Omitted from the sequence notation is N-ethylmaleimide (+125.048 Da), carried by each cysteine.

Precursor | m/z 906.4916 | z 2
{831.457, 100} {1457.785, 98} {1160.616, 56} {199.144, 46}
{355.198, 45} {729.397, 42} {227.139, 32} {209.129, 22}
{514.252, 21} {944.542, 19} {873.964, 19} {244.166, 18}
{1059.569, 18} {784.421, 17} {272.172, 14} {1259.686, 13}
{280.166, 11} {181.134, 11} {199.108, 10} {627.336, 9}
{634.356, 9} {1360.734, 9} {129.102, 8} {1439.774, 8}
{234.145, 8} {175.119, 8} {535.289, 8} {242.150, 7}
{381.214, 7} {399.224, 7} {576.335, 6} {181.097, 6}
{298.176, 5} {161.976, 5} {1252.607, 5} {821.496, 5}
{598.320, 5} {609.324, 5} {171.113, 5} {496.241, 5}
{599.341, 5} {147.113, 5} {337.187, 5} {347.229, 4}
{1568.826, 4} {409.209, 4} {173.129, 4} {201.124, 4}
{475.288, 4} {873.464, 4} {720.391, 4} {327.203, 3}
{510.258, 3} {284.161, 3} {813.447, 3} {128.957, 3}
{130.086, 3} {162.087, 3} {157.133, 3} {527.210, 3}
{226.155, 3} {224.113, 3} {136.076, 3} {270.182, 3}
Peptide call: (+42.01)-ALQPTVTDIPSATQLSK 0.80 or other 0.20
What each peak is:
y1-H2O	129.102
y1-NH3	130.086
y1	147.113
internal PT-CO	171.113
internal TV-CO	173.129
internal PT-H2O	181.097
internal PT	199.108
a2	199.144
internal TV	201.124
b2-H2O	209.129
b2	227.139
y2	234.145
internal LQ	242.150
internal PTV-H2O	280.166
internal PTV	298.176
a3	327.203
b3-H2O	337.187
y3	347.229
b3	355.198
internal PTVT	399.224
y4	475.288
internal PTVTD	514.252
b5-H2O	535.289
y5	576.335
internal PSATQL	598.320
internal PTVTDI	627.336
b6-H2O	634.356
y14-H2O++	720.391
y14++	729.397
y15-H2O++	784.421
y8-H2O	813.447
y8	831.457
y9	944.542
y10	1059.569
y11	1160.616
y12	1259.686
y13	1360.734
y14-H2O	1439.774
y14	1457.785
y15-NH3	1568.826

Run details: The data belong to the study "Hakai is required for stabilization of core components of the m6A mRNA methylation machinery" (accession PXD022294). The analysed material came from Drosophila melanogaster. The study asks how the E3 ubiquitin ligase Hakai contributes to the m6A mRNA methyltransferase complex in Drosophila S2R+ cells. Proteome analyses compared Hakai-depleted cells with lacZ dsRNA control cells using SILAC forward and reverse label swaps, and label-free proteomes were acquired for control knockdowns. Conditions of this sample: strain: S2R+; material: cells; genotype: control knockdown (lacZ dsRNA). Protein digestion was performed with trypsin. Precursors were fragmented using HCD; instrument: Q Exactive Plus.